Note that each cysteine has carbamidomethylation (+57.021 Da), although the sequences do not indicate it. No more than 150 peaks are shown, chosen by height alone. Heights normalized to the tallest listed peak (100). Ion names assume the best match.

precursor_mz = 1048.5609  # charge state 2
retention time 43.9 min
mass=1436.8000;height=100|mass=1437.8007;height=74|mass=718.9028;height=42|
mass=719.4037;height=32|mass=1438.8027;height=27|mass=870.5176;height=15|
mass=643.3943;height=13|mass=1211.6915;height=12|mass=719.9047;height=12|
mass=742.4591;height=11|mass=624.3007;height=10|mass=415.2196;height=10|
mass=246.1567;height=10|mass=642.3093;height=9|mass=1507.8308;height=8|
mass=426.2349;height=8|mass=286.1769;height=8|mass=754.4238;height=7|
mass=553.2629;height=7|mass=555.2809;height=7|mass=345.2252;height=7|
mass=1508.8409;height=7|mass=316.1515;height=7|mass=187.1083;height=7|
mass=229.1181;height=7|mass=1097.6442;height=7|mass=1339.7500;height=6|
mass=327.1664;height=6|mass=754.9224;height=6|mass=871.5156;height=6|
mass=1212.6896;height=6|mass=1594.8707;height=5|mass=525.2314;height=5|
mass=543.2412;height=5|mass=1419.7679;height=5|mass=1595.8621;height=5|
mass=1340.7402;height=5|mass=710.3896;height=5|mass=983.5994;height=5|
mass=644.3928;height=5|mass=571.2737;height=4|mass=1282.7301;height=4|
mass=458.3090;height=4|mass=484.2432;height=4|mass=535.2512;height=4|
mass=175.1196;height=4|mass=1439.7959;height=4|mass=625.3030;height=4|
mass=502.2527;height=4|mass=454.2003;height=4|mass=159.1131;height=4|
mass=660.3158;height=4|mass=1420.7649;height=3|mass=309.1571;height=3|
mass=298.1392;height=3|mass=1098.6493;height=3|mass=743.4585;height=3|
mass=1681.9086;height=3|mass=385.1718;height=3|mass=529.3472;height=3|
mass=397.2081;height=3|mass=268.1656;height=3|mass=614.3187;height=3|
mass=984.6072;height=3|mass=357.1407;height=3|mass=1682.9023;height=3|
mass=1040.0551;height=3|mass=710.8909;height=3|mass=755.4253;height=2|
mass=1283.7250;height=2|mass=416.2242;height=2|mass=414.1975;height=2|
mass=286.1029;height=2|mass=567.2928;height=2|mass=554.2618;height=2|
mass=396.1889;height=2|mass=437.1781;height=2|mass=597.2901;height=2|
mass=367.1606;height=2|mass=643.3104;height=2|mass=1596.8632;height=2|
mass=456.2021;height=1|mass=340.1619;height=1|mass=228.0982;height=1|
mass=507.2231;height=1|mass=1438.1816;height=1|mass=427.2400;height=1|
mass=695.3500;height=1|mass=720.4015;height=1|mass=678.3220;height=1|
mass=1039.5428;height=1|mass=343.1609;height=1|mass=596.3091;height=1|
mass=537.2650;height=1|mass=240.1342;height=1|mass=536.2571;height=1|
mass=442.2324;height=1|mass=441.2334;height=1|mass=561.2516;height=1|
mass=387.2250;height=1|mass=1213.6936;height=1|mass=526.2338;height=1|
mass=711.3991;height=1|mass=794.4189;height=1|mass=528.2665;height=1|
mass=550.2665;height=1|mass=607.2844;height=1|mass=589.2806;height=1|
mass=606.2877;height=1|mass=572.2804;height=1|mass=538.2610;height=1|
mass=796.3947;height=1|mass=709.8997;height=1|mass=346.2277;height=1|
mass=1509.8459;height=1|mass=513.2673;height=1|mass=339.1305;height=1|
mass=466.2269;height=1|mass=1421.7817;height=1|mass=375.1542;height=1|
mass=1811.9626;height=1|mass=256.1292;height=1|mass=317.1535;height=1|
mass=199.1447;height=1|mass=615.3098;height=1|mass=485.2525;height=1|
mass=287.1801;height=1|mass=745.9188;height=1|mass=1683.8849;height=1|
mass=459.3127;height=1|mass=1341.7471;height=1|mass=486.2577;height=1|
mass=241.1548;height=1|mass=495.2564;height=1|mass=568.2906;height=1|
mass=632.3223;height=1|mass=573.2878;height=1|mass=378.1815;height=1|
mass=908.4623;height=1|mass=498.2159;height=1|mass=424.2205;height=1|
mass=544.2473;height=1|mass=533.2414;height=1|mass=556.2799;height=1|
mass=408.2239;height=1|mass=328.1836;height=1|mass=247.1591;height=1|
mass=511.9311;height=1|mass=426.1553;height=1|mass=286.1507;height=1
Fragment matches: 175.1196 (y1 +R), 246.1567 (y2 +A), 345.2252 (y3 +V), 458.3090 (y4 +L), 529.3472 (y5 +A), 643.3943 (y6 +N), 742.4591 (y7 +V), 870.5176 (y8 +Q), 983.5994 (y9 +L), 1097.6442 (y10 +N), 1211.6915 (y11 +N), 1282.7301 (y12 +A), 1339.7500 (y13 +G), 1436.8000 (y14 +P), 718.9028 (y14++), 1507.8308 (y15 +A), 754.4238 (y15++), 1594.8707 (y16 +S), 1681.9086 (y17 +S), 187.1083 (b2 +SV), 286.1769 (b3 +V), 415.2196 (b4 +E), 502.2527 (b5 +S), 589.2806 (b6 +S), 660.3158 (b7 +A), 1419.7679 (y14-NH3), 710.3896 (y14-NH3++), 268.1656 (b3-H2O), 397.2081 (b4-H2O), 484.2432 (b5-H2O), 571.2737 (b6-H2O), 642.3093 (b7-H2O), 159.1131 (a2), 387.2250 (a4), 632.3223 (a7), 1040.0551 (p-NH3++), 199.1447 (int. VV), 229.1181 (int. VE), 256.1292 (int. SAP), 298.1392 (int. VES-H2O), 316.1515 (int. VES), 340.1619 (int. PGAN), 343.1609 (int. SSAP), 375.1542 (int. ESSA), 567.2928 (int. PGANNL), 247.1591 (y2 isotope), 287.1801 (b3 isotope), 317.1535 (int. VES isotope), 346.2277 (y3 isotope), 416.2242 (b4 isotope), 459.3127 (y4 isotope), 572.2804 (b6-H2O isotope), 573.2878 (b6-H2O 2nd isotope), 643.3104 (b7-H2O isotope), 644.3928 (y6 isotope), 710.8909 (y14-NH3++ isotope), 711.3991 (y14-NH3++ 2nd isotope), 719.4037 (y14++ isotope), 719.9047 (y14++ 2nd isotope), 720.4015 (y14++ 3rd isotope), 743.4585 (y7 isotope), 754.9224 (y15++ isotope), 755.4253 (y15++ 2nd isotope), 871.5156 (y8 isotope), 984.6072 (y9 isotope), 1098.6493 (y10 isotope), 1212.6896 (y11 isotope), 1213.6936 (y11 2nd isotope), 1283.7250 (y12 isotope), 1420.7649 (y14-NH3 isotope), 1437.8007 (y14 isotope), 1438.8027 (y14 2nd isotope), 1439.7959 (y14 3rd isotope), 1508.8409 (y15 isotope), 1509.8459 (y15 2nd isotope), 1595.8621 (y16 isotope), 1596.8632 (y16 2nd isotope), 1682.9023 (y17 isotope)
Best match: SVVESSAPGANNLQVNALVAR [very high]
Elemental formula: C88H150N28O31
Monoisotopic mass: 2095.1022 Da
Source protein: DNA-binding protein RFX5 (RFX5, P48382)
Species: Homo sapiens
Measured neutral mass: 2095.107 Da

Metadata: In terms of species, the sample is from Homo sapiens. The protease here was trypsin. Frag. method: HCD.